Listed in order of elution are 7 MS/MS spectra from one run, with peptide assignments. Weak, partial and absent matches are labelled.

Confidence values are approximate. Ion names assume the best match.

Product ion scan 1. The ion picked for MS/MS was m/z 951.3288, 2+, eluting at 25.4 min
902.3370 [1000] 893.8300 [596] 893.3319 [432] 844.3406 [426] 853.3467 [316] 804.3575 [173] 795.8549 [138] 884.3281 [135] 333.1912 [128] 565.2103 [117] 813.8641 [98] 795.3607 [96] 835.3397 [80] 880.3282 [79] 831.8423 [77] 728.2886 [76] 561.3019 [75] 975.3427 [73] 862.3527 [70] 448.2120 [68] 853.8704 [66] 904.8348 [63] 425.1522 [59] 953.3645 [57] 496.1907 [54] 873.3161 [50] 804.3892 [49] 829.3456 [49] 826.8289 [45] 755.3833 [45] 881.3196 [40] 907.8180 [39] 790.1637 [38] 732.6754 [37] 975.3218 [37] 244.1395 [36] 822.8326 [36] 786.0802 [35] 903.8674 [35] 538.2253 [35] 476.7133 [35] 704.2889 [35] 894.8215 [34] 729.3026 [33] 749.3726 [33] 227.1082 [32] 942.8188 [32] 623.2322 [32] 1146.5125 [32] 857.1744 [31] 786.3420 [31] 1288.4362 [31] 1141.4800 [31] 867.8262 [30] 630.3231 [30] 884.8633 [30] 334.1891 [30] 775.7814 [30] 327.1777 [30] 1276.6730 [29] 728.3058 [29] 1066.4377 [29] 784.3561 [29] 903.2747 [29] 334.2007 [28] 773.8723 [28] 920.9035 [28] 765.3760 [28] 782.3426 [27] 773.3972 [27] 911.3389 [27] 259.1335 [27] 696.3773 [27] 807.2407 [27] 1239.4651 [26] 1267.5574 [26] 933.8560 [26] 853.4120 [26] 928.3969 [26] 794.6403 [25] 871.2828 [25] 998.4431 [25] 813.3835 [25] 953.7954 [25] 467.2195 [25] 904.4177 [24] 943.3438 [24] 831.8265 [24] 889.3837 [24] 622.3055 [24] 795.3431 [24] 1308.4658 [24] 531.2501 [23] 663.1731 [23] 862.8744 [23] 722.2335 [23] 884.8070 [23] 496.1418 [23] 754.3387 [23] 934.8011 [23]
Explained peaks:
333.1912: y3 +GTR
448.2120: y4 +D
561.3019: y5 +L
728.3058: y6 +S(+79.97)
829.3456: y7 +T
928.3969: y8 +V
1239.4651: y11 +GSS(+79.97)
867.8262: y15^2+
425.1522: b3 +S(+79.97)RT
496.1907: b4 +A
807.2407: b7 +S(+79.97)GS
630.3231: y6-H3PO4
1141.4800: y11-H3PO4
1308.4658: y12-H3PO4
327.1777: b3-H3PO4
565.2103: b5-H3PO4
975.3427: b9-H3PO4
902.3370: prec-H3PO4^2+
942.8188: prec-NH3^2+
Match: S(+79.97)RTAS(+79.97)GSS(+79.97)VTS(+79.97)LDGTR
Conf.: low, 45%
Alternatives: SRT(+79.97)AS(+79.97)GSS(+79.97)VTS(+79.97)LDGTR (low, 40%); anything else (very low, 15%)
Too few site-determining ions to place the modification firmly.

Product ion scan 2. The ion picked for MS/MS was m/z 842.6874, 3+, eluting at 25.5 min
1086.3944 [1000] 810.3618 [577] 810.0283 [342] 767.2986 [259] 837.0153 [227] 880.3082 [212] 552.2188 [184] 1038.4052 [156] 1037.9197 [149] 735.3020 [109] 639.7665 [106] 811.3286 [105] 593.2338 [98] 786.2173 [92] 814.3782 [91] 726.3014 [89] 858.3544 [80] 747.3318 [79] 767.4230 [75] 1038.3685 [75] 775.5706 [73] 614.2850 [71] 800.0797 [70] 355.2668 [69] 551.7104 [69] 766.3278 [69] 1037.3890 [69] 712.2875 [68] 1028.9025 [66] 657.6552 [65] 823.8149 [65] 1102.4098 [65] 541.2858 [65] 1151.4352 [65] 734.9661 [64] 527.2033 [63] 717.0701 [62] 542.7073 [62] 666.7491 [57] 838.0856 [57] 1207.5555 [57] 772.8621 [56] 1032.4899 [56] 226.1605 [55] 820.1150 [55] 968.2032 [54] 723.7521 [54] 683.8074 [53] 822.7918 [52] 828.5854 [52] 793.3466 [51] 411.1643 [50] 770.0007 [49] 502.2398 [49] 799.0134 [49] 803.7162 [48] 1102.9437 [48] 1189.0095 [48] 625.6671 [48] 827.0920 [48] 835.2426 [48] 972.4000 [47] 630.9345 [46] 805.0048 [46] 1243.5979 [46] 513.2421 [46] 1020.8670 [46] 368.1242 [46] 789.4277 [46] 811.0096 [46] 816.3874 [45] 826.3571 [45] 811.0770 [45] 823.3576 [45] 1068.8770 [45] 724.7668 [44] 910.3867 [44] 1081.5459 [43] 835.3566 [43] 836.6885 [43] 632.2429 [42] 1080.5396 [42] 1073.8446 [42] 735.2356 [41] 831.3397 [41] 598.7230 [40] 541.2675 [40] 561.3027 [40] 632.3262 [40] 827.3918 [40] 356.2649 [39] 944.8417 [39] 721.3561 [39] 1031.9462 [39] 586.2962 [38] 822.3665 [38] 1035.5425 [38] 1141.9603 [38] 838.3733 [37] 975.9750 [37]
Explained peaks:
513.2421: y4
614.2850: y5 +T
858.3544: y7 +ED
1102.4098: y9 +DE
551.7104: y9^2+
723.7521: y11^2+ +YT(+79.97)
880.3082: y14^2+ +PSE
944.8417: y15^2+ +E
1086.3944: y18^2+ +PGE
767.2986: y19^3+ +K
355.2668: b3 +LLK
767.4230: b7
1080.5396: b10 +PSE
1243.5979: b11 +Y
368.1242: y3-NH3
712.2875: y6-NH3
542.7073: y9-H2O^2+
593.2338: y10-H3PO4^2+
822.7918: y13-H2O^2+
831.3397: y14-H3PO4^2+
1037.3890: y18-H3PO4^2+
721.3561: b13-H3PO4^2+
826.3571: b14-NH3^2+
1189.0095: b20-NH3^2+
810.0283: prec-H3PO4^3+
836.6885: prec-H2O^3+
837.0153: prec-NH3^3+
810.3618: prec-H3PO4^3+ iso1
1081.5459: b10 iso1
Match: LLKPGEEPSEYT(+79.97)DEEDTKDHN
Conf.: moderate, 65%
Alternatives: LLKPGEEPSEY(+79.97)TDEEDTKDHN (very low, 35%)
Too few site-determining ions to place the modification firmly.

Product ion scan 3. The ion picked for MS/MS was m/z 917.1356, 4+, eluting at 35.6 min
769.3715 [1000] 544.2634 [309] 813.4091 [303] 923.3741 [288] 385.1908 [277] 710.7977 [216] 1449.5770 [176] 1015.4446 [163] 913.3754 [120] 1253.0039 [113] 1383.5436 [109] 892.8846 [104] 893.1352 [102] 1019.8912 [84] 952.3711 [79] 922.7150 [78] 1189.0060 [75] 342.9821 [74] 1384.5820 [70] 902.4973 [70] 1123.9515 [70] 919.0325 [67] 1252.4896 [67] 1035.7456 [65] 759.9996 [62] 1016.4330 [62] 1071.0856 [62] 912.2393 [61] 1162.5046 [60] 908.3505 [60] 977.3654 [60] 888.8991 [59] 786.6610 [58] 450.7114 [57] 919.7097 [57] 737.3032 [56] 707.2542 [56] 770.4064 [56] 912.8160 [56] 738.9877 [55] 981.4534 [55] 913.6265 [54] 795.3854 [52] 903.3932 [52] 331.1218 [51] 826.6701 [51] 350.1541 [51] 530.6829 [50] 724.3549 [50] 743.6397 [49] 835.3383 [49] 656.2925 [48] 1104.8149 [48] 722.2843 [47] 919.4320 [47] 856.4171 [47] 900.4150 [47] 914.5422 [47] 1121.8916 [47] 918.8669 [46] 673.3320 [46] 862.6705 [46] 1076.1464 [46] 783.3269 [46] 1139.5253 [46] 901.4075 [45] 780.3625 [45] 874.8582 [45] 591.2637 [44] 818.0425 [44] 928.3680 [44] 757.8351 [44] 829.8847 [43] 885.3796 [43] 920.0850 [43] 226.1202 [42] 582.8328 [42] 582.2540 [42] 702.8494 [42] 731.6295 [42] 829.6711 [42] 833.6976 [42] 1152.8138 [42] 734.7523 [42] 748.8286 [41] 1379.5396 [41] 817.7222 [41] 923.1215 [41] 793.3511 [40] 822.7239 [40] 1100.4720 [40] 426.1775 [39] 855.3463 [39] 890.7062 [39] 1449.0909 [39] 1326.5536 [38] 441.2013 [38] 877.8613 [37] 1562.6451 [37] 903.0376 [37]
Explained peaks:
350.1541: y3 +HGH
544.2634: y5 +PP
769.3715: y7 +PQ
385.1908: y7^2+
900.4150: y8 +M
450.7114: y8^2+
1015.4446: y9 +D
1162.5046: y10 +F
710.7977: y12^2+ +EE
1019.8912: y17^2+
331.1218: b4
813.4091: b9
757.8351: b16^2+
1252.4896: b24^2+
835.3383: b24^3+
1383.5436: b26^2+ +FD
922.7150: b26^3+
1449.0909: b27^2+ +M
441.2013: b5-H2O
724.3549: b8-H2O
795.3854: b9-H2O
748.8286: b16-H2O^2+
981.4534: b20-H3PO4^2+
226.1202: PQ internal
Match: GSGEKPVSAPGDDTESLHS(+79.97)QGEEEFDMPQPPHGH
Conf.: low, 60%
Alternatives: GSGEKPVSAPGDDTES(+79.97)LHSQGEEEFDMPQPPHGH (very low, 15%); GSGEKPVSAPGDDT(+79.97)ESLHSQGEEEFDMPQPPHGH (very low, 10%)
Too few site-determining ions to place the modification firmly.

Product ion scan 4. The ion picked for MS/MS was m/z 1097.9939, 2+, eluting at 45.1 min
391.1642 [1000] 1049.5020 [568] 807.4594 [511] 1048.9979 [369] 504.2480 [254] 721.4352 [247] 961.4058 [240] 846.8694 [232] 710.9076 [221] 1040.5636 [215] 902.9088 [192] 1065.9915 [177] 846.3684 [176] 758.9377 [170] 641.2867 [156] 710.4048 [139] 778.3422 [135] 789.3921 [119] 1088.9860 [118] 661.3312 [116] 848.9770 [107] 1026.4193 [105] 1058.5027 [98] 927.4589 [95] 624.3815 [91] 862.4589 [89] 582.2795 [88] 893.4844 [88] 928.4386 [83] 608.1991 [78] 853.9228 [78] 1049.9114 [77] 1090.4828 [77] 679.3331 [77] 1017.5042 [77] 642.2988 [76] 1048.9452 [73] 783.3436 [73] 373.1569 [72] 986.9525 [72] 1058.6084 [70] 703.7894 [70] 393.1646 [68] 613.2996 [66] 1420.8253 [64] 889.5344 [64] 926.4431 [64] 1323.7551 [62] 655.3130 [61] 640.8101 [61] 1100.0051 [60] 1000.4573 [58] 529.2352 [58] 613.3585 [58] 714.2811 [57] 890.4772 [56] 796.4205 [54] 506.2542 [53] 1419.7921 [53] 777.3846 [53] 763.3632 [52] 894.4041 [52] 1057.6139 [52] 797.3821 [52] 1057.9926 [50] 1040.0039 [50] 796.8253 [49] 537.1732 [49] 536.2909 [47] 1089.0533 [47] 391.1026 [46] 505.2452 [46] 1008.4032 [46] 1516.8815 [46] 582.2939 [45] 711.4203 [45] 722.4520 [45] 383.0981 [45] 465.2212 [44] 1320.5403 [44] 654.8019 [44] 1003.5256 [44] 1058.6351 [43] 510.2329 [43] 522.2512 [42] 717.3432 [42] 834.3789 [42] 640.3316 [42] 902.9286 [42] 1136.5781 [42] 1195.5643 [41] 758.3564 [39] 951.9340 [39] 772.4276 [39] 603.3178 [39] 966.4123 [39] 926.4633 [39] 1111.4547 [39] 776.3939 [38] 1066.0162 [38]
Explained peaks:
391.1642: y4
504.2480: y5 +L
603.3178: y6 +V
789.3921: y7 +W
926.4633: y8 +H
1136.5781: y10 +PI
641.2867: b6
778.3422: b7 +H
703.7894: b13^2+
796.8253: b14^2+ +W
846.3684: b15^2+ +V
902.9088: b16^2+ +L
986.9525: b18^2+ +PA
862.4589: y8-CH4SO
961.4058: b10-H3PO4
654.8019: b13-H3PO4^2+
797.3821: b15-H3PO4^2+
853.9228: b16-H3PO4^2+
1048.9979: prec-H3PO4^2+
1065.9915: prec-CH4SO^2+
1088.9860: prec-H2O^2+
846.8694: b15^2+ iso1
1049.5020: prec-H3PO4^2+ iso1
Match: LSSESHHGGS(+79.97)PIHWVLPAGM(+15.99)
Conf.: high, 85%
Alternatives: anything else (very low, 15%)
Molecular formula: C93H140N27O31PS

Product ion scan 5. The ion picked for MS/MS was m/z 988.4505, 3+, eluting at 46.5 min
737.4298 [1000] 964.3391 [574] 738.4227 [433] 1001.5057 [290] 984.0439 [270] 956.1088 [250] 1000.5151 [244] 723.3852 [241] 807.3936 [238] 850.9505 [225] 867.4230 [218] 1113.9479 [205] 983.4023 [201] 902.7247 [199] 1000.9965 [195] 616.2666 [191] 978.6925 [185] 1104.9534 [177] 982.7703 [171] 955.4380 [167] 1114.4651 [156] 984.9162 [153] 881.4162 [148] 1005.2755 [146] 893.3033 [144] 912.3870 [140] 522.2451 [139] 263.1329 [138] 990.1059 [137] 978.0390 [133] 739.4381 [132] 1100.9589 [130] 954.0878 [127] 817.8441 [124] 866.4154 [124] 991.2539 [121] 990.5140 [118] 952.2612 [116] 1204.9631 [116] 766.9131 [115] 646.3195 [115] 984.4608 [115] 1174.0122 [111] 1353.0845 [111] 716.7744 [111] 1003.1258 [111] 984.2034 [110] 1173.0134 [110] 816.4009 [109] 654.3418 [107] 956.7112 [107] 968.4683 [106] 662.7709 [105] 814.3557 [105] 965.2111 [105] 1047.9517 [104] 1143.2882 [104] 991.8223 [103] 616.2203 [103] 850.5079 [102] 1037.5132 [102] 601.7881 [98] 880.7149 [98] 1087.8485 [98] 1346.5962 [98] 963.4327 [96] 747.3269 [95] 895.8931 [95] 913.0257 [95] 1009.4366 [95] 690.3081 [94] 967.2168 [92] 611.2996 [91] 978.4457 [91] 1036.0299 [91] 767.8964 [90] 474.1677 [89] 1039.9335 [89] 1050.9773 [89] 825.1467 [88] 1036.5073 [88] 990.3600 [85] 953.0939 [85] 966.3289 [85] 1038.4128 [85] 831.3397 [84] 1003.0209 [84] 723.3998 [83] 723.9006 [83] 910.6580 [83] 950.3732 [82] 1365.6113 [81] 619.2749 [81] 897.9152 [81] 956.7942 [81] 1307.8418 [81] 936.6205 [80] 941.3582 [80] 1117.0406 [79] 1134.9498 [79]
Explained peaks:
737.4298: y7
850.5079: y8 +L
723.3852: y15^2+
766.9131: y16^2+ +S
850.9505: y18^2+ +PA
1000.5151: y21^2+ +PDS
1036.0299: y22^2+ +A
893.3033: b8
964.3391: b9 +A
1113.9479: b23^2+
1346.5962: b28^2+
474.1677: b9-NH3^2+
963.4327: b10-H3PO4
895.8931: b19-H3PO4^2+
1104.9534: b23-H2O^2+
982.7703: prec-NH3^3+
Match: S(+79.97)EHSN(+0.98)GTVAPDSPASPASDGPALPSPAIPR
Conf.: moderate, 70%
Alternatives: anything else (very low, 30%)

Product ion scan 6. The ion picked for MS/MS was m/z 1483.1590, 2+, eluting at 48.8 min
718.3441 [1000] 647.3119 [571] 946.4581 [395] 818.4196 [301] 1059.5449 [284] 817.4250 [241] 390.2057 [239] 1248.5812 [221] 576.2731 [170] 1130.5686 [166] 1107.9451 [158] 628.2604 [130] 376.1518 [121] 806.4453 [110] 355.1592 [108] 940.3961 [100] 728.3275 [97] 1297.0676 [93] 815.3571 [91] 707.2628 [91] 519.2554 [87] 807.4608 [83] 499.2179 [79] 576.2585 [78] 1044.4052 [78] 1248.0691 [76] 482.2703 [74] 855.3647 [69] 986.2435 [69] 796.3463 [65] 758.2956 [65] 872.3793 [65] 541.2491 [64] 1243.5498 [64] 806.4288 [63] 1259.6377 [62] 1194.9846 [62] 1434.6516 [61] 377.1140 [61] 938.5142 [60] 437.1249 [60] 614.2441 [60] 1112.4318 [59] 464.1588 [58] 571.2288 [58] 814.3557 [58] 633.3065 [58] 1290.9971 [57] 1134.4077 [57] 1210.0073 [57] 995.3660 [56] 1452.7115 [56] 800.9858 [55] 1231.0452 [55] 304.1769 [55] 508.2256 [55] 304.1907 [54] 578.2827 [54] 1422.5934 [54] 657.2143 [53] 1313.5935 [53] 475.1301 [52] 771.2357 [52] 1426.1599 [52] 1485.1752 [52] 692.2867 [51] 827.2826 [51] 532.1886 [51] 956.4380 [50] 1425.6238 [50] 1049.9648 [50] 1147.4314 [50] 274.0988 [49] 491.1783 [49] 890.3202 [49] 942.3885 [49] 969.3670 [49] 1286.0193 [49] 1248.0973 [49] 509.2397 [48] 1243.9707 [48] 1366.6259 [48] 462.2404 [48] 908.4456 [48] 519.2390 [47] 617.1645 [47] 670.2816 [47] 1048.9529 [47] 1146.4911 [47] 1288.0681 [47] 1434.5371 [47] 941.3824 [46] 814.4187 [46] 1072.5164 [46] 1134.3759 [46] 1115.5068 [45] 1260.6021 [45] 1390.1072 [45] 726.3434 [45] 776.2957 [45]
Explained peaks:
390.2057: y4
519.2554: y5 +E
576.2731: y6 +G
647.3119: y7 +A
718.3441: y8 +A
817.4250: y9 +V
946.4581: y10 +E
1059.5449: y11 +I
1130.5686: y12 +A
1259.6377: y13 +E
1248.0691: y25^2+
726.3434: b7
1288.0681: y26-NH3^2+
355.1592: b4-H2O
796.3463: b8-NH3
1112.4318: b12-NH3
1248.5812: y25^2+ iso1
Match: VSGEPQQSGDGSLS(+79.97)PQAEAIEVAAGESAGR picked at isotope +1
Conf.: moderate, 75%
Alternatives: VSGEPQQSGDGS(+79.97)LSPQAEAIEVAAGESAGR picked at isotope +1 (very low, 10%); anything else (very low, 15%)
Too few site-determining ions to place the modification firmly.

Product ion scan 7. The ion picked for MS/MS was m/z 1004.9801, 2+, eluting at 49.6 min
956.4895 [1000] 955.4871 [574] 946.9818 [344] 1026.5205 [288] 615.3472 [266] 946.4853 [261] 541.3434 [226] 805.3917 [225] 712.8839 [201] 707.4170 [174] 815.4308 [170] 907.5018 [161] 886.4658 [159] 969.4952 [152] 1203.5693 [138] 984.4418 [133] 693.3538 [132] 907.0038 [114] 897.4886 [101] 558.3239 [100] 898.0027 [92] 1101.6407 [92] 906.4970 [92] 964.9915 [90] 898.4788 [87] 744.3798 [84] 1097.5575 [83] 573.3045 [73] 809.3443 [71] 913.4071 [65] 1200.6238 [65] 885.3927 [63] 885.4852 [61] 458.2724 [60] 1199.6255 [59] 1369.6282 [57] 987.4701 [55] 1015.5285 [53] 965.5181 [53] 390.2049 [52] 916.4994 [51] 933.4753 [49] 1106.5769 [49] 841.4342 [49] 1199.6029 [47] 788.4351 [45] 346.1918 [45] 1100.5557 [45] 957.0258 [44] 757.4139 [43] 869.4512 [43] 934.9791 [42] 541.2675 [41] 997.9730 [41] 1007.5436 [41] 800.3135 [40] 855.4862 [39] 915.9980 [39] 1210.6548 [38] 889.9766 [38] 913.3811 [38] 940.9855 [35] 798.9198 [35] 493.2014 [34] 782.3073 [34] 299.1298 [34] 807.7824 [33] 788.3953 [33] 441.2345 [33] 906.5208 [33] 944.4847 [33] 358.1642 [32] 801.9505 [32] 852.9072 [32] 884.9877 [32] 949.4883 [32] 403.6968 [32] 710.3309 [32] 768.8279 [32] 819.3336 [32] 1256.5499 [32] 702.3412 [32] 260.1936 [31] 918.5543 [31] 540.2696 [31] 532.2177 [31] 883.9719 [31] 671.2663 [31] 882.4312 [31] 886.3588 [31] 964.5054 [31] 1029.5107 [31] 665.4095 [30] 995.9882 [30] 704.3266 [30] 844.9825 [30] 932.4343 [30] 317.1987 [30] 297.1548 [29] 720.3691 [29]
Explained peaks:
541.3434: y5
805.3917: y7 +PS(+79.97)
1015.5285: y9 +PI
1199.6255: y11 +PS
712.8839: y13^2+ +PK
946.9818: y17^2+
809.3443: b7
1203.5693: b11
707.4170: y7-H3PO4
1101.6407: y11-H3PO4
841.4342: y16-H3PO4^2+
1369.6282: b13-H3PO4
955.4871: prec-H3PO4^2+
1200.6238: y11 iso1
Match: DLSTS(+79.97)PKPSPIPS(+79.97)PVLGR picked at isotope +1
Conf.: very low, 30%
Alternatives: DLS(+79.97)TSPKPSPIPS(+79.97)PVLGR picked at isotope +1 (very low, 20%); DLST(+79.97)SPKPSPIPS(+79.97)PVLGR picked at isotope +1 (very low, 10%); anything else (low, 40%)
Too few site-determining ions to place the modification firmly.

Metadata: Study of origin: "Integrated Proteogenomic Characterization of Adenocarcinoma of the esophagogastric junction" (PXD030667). The specimen is from Homo sapiens. Enzyme: trypsin. Spectra were acquired on autoflex.